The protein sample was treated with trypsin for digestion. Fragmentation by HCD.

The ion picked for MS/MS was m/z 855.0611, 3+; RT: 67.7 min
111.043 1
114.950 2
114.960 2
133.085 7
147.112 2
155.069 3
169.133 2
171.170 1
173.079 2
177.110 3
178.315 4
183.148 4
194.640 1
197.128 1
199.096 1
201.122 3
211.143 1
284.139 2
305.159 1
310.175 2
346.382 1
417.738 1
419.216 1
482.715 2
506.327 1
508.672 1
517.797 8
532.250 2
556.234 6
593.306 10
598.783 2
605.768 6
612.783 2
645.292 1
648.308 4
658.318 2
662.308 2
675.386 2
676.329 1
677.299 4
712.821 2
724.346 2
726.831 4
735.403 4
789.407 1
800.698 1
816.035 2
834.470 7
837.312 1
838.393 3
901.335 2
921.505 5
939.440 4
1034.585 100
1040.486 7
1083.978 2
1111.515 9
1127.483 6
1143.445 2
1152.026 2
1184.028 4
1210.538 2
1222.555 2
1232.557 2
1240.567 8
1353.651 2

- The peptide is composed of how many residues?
  Number of residues: 22.

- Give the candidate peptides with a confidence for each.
  VPISGWHGDNM[Oxidation]IEATTNMPWYK, probability 85%; else VPISGW[Oxidation]HGDNMIEATTNMPWYK, probability 5%

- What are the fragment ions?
  147.11 -> y1, 169.13 -> a2, 197.13 -> b2, 310.18 -> y2, 532.25 -> b10²⁺, 593.31 -> y4, 605.77 -> b11²⁺, 662.31 -> b12²⁺, 724.35 -> y5, 726.83 -> b13²⁺, 838.39 -> y6, 939.44 -> y7, 1040.49 -> y8, 1083.98 -> y18²⁺, 1111.52 -> y9, 1127.48 -> y19²⁺, 1152.03 -> y20-CH4SO²⁺, 1184.03 -> y20²⁺, 1210.54 -> b11, 1222.56 -> y10-H2O, 1232.56 -> y21²⁺, 1240.57 -> y10, 1353.65 -> y11